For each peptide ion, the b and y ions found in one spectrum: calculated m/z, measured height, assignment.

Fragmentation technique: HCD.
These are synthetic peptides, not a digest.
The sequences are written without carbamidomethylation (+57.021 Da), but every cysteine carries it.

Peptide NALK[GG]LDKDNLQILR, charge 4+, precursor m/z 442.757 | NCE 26
175.119 16 y1
186.087 19 b2
201.147 4 y3 2+
265.176 2 y4 2+
288.203 37 y2
299.171 11 b3
321.719 4 y5 2+
401.287 100 y3
490.619 7 y11 3+
500.301 5 y8 2+
506.775 5 b8 2+
528.314 24 y12 3+
529.346 55 y4
541.309 8 b4
551.993 11 y13 3+
557.814 14 y9 2+
563.796 20 b9 2+
614.356 25 y10 2+
620.338 13 b10 2+
642.430 3 y5
654.393 2 b5
684.367 2 b11 2+
735.425 6 y11 2+
740.910 2 b12 2+
756.473 2 y6
871.500 2 y7
1012.542 2 b8
1126.585 2 b9

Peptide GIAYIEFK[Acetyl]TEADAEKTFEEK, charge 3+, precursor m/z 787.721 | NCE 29
147.113 15 y1
171.113 86 b2
242.150 81 b3
276.155 16 y2
405.213 27 b4
518.297 4 b5
552.266 12 y4
584.280 3 y10 2+
648.801 3 y11 2+
653.314 22 y5
699.325 18 y12 2+
781.409 14 y6
784.378 46 y13 2+
794.408 4 b7
857.912 61 y14 2+
910.452 10 y7
922.433 99 y15 2+
978.983 100 b17 2+
981.489 19 y8
1060.507 34 y17 2+
1096.026 43 y18 2+
1096.516 85 y9
1167.553 28 y10
1296.595 24 y11
1397.643 39 y12
1567.749 7 y13

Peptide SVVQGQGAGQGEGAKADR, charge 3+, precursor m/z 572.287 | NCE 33
175.119 37 y1
187.108 81 b2
286.176 16 b3
290.146 10 y2
309.172 5 y6 2+
361.183 20 y3
402.204 13 y8 2+
414.235 1 b4
466.233 7 y9 2+
489.278 14 y4
494.744 38 y10 2+
530.263 18 y11 2+
558.773 65 y12 2+
560.315 6 y5
617.337 36 y6
622.803 11 y13 2+
651.313 100 y14 2+
715.343 22 y15 2+
746.379 12 y7
764.877 23 y16 2+
803.401 55 y8
931.459 8 y9
988.481 32 y10
1059.518 7 y11
1116.539 22 y12
1244.598 2 y13
1301.619 7 y14

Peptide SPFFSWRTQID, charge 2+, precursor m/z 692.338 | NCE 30
134.045 2 y1
185.092 50 b2
247.129 15 y2
332.160 55 b3
476.235 2 y4
479.229 15 b4
505.248 2 b8 2+
526.762 2 y8 2+
566.261 5 b5
569.277 21 b9 2+
625.819 6 b10 2+
632.336 17 y5
648.822 18 y10 2+
818.416 34 y6
905.448 100 y7
908.441 7 b7
1009.489 5 b8
1052.516 85 y8
1137.548 20 b9
1199.584 53 y9

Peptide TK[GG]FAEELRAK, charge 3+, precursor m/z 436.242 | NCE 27
147.113 4 y1
218.150 2 y2
244.171 15 y4 2+
281.653 1 b4 2+
308.692 7 y5 2+
344.193 11 b2
346.174 1 b5 2+
373.214 6 y6 2+
374.251 8 y3
408.732 18 y7 2+
482.267 100 y8 2+
487.335 23 y4
491.261 8 b3
545.288 4 b8 2+
562.298 8 b4
580.807 3 b9 2+
603.336 16 y9 2+
616.378 27 y5
691.341 6 b5
745.420 30 y6
816.457 18 y7
820.384 4 b6
963.526 11 y8

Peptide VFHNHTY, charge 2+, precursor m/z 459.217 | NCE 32
182.081 52 y1
247.144 24 b2
283.129 69 y2
318.156 25 b5 2+
336.148 100 y5 2+
368.680 14 b6 2+
384.203 38 b3
409.683 68 y6 2+
420.188 53 y3
498.246 24 b4
534.231 46 y4
635.305 26 b5
671.290 61 y5
818.358 29 y6